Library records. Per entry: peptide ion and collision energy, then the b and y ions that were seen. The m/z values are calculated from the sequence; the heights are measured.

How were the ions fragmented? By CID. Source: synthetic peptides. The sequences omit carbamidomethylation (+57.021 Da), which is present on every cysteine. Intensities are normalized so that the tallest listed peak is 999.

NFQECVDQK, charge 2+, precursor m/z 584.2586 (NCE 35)
245.137 <29> [y4++]  262.119 <243> [b2]
275.171 <237> [y2]  325.152 <5> [y5++]
389.674 <10> [y6++]  390.177 <711> [b3]
390.198 <711> [y3]  453.703 <166> [y7++]
489.267 <130> [y4]  519.220 <194> [b4]
527.237 <336> [y8++]  649.297 <406> [y5]
679.250 <55> [b5]  778.319 <991> [b6]
778.340 <991> [y6]  893.346 <315> [b7]
906.399 <999> [y7]  1021.404 <91> [b8]
1053.467 <7> [y8]

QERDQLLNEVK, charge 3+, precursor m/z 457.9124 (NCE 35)
147.113 <89> [y1]  188.116 <5> [y3++]
245.137 <26> [y4++]  246.181 <559> [y2]
258.108 <64> [b2]  265.122 <40> [b4++]
301.679 <244> [y5++]  329.151 <97> [b5++]
358.221 <97> [y6++]  375.224 <52> [y3]
385.693 <158> [b6++]  414.210 <63> [b3]
422.250 <60> [y7++]  442.235 <206> [b7++]
489.267 <872> [y4]  499.257 <41> [b8++]
529.237 <113> [b4]  557.814 <115> [y9++]
563.778 <319> [b9++]  602.351 <999> [y5]
613.312 <62> [b10++]  622.336 <128> [y10++]
657.295 <60> [b5]  715.435 <140> [y6]
770.379 <60> [b6]  843.493 <34> [y7]
883.463 <13> [b7]

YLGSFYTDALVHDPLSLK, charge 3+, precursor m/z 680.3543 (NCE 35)
260.197 <1> [y2]  277.155 <122> [b2]
279.186 <1> [y5++]  334.176 <16> [b3]
347.229 <3> [y3]  405.229 <13> [y7++]
421.208 <16> [b4]  454.764 <8> [y8++]
460.313 <1> [y4]  511.306 <4> [y9++]
546.824 <35> [y10++]  557.366 <67> [y5]
568.277 <15> [b5]  604.338 <9> [y11++]
654.862 <29> [y12++]  672.393 <9> [y6]
684.335 <1> [b12++]  731.340 <5> [b6]
736.393 <87> [y13++]  809.927 <245> [y14++]
832.388 <1> [b7]  853.443 <53> [y15++]
881.954 <999> [y16++]  890.433 <2> [b16++]
908.520 <12> [y8]  938.496 <131> [y17++]
946.975 <1> [b17++]  947.415 <8> [b8]
1018.452 <4> [b9]  1021.604 <4> [y9]
1092.641 <10> [y10]  1131.536 <5> [b10]
1207.668 <18> [y11]  1230.604 <1> [b11]
1308.716 <2> [y12]  1471.779 <1> [y13]
1618.848 <1> [y14]

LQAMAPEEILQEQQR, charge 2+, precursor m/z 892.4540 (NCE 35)
303.178 <17> [y2]  313.187 <61> [b3]
431.236 <55> [y3]  444.228 <19> [b4]
515.265 <115> [b5]  522.278 <3> [y8++]
560.279 <140> [y4]  612.317 <4> [b6]
635.325 <82> [y10++]  670.844 <55> [y11++]
688.337 <159> [y5]  736.364 <18> [y12++]
741.360 <14> [b7]  771.883 <93> [y13++]
801.421 <151> [y6]  835.912 <23> [y14++]
870.403 <50> [b8]  914.505 <53> [y7]
983.487 <78> [b9]  1043.548 <40> [y8]
1096.571 <81> [b10]  1172.591 <19> [y9]
1224.629 <69> [b11]  1269.643 <999> [y10]
1340.680 <222> [y11]  1353.672 <44> [b12]
1471.721 <59> [y12]  1481.730 <29> [b13]
1542.758 <86> [y13]  1609.789 <18> [b14]

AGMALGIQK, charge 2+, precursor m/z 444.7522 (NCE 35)
129.066 <60> [b2]  147.113 <141> [y1]
223.142 <18> [y4++]  260.106 <276> [b3]
275.171 <203> [y2]  315.203 <7> [y6++]
331.143 <576> [b4]  380.723 <997> [y7++]
388.255 <132> [y3]  409.234 <134> [y8++]
444.228 <5> [b5]  445.277 <2> [y4]
501.249 <86> [b6]  558.361 <999> [y5]
614.333 <160> [b7]  629.398 <883> [y6]
742.392 <302> [b8]  760.439 <167> [y7]
817.460 <70> [y8]

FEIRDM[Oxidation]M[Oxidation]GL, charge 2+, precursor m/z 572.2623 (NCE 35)
189.123 <45> [y2]  277.118 <635> [b2]
331.169 <2> [b5++]  336.159 <144> [y3]
377.665 <2> [y6++]  390.202 <85> [b3]
404.687 <45> [b6++]  434.207 <59> [y7++]
478.204 <514> [b7++]  483.194 <201> [y4]
498.728 <72> [y8++]  506.715 <708> [b8++]
546.303 <263> [b4]  598.221 <157> [y5]
661.330 <224> [b5]  754.322 <433> [y6]
808.366 <259> [b6]  867.406 <999> [y7]
955.401 <152> [b7]  996.449 <55> [y8]
1012.423 <89> [b8]

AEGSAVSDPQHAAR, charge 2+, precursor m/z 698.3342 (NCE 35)
201.087 <5> [b2]  246.156 <23> [y2]
258.108 <38> [b3]  317.193 <54> [y3]
345.140 <21> [b4]  397.699 <6> [y7++]
416.178 <45> [b5]  441.215 <20> [y8++]
454.252 <81> [y4]  490.749 <42> [y9++]
515.246 <82> [b6]  526.268 <71> [y10++]
540.241 <1> [b11++]  569.784 <55> [y11++]
582.311 <43> [y5]  598.294 <332> [y12++]
602.278 <17> [b7]  611.278 <2> [b13++]
662.816 <31> [y13++]  679.363 <999> [y6]
717.305 <121> [b8]  794.390 <179> [y7]
814.358 <1> [b9]  881.422 <681> [y8]
942.416 <25> [b10]  980.491 <233> [y9]
1051.528 <77> [y10]  1079.475 <53> [b11]
1138.560 <11> [y11]  1150.512 <35> [b12]
1195.581 <25> [y12]  1221.549 <42> [b13]
1324.624 <1> [y13]

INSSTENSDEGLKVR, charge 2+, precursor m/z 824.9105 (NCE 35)
274.187 <79> [y2]  315.166 <49> [b3]
402.198 <157> [b4]  402.282 <157> [y3]
452.248 <5> [y8++]  503.246 <20> [b5]
509.270 <26> [y9++]  515.366 <42> [y4]
572.388 <294> [y5]  624.315 <94> [y11++]
632.289 <47> [b6]  667.831 <225> [y12++]
701.430 <674> [y6]  711.347 <867> [y13++]
737.855 <4> [b14++]  746.332 <47> [b7]
768.368 <459> [y14++]  816.457 <999> [y7]
833.364 <12> [b8]  903.489 <259> [y8]
948.391 <217> [b9]  1017.532 <440> [y9]
1077.433 <29> [b10]  1134.455 <15> [b11]
1146.575 <262> [y10]  1247.539 <224> [b12]
1247.623 <224> [y11]  1334.655 <82> [y12]
1375.634 <33> [b13]  1421.687 <139> [y13]
1474.702 <118> [b14]  1535.730 <8> [y14]